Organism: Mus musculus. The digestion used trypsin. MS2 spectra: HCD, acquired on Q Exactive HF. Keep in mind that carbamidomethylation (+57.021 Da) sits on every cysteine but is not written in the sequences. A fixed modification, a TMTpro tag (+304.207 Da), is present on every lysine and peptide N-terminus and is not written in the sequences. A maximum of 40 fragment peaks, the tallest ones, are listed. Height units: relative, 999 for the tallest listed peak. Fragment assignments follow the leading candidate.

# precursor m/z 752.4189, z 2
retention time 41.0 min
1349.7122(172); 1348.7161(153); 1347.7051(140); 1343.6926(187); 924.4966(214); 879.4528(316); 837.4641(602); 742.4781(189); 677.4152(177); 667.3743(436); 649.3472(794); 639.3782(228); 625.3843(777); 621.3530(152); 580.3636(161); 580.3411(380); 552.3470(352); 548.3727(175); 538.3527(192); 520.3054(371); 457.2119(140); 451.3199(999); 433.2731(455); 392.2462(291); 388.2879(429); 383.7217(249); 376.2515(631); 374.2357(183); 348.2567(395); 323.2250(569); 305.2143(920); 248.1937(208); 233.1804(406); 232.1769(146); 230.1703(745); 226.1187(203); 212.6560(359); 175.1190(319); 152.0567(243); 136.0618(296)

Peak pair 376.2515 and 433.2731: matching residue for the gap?
They sit 57.0216 apart, and that matches glycine (G) (residue mass 57.0215).

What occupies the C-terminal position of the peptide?
K, that is, lysine.

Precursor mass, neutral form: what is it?
A neutral mass of 1502.823 Da follows from (m/z − 1.00728) × 2.

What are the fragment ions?
451.3199 [y(1)], 538.3527 [y(2)], 625.3843 [y(3)], 837.4641 [y(5)], 924.4966 [y(6)], 376.2515 [b(1)], 433.2731 [b(2)], 580.3411 [b(3)], 667.3743 [b(4)], 879.4528 [b(6)], 348.2567 [a(1)], 552.3470 [a(3)], 639.3782 [a(4)], 305.2143 [cleaved tag]

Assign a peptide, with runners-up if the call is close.
AGFSPDSSK (confidence 0.99)

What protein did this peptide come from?
Mediator of RNA polymerase II transcription subunit 26 (Med26, Q7TN02), residues 358 to 366.

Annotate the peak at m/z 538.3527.
m/z 538.3527: y(2), the last 2 residues (SK), charge 1+.